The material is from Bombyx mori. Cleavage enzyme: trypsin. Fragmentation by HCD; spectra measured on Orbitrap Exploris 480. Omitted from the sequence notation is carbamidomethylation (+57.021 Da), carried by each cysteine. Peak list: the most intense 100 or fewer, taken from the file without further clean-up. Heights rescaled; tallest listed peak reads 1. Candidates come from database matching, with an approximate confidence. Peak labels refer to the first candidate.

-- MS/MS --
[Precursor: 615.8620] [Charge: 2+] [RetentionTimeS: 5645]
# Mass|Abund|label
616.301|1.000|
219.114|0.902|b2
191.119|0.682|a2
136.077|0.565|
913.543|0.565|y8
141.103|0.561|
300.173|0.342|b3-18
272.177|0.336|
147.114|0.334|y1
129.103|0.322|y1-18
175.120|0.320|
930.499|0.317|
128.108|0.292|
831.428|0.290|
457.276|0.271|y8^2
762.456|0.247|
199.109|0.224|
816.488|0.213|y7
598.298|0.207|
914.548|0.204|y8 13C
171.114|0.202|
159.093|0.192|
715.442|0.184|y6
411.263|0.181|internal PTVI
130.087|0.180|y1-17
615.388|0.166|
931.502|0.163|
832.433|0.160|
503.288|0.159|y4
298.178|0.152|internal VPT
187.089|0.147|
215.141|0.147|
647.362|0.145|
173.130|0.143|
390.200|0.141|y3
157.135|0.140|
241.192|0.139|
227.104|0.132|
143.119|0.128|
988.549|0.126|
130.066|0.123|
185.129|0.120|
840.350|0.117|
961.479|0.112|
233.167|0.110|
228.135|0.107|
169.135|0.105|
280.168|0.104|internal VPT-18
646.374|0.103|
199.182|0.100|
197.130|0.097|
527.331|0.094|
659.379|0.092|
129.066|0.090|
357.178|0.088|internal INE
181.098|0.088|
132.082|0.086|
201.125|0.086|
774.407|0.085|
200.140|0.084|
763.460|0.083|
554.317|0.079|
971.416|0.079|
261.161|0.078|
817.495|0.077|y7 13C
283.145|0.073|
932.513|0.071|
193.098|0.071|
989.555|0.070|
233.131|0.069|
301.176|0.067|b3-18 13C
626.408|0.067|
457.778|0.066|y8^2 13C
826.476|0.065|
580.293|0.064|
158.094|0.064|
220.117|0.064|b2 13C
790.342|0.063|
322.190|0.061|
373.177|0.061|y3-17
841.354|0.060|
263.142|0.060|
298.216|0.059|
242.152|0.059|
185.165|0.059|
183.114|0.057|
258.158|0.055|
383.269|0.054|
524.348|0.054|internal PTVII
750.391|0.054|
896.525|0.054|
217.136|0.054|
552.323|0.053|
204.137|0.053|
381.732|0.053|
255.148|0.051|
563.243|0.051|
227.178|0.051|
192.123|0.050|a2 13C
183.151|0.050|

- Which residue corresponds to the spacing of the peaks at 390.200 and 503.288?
  Taking the difference yields 113.088, in agreement with leucine or isoleucine (L/I), residue mass 113.084.

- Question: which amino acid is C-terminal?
  Lysine [K].

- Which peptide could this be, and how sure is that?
  AFVPTVIINEK
Certainty: secure

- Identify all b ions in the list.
  b2.

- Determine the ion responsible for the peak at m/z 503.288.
  The peak at m/z 503.288 is y4: the last 4 residues (INEK), charge 1+.

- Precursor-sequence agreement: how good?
  Referenced to the computed m/z of 615.8583, the error is +6.1 ppm.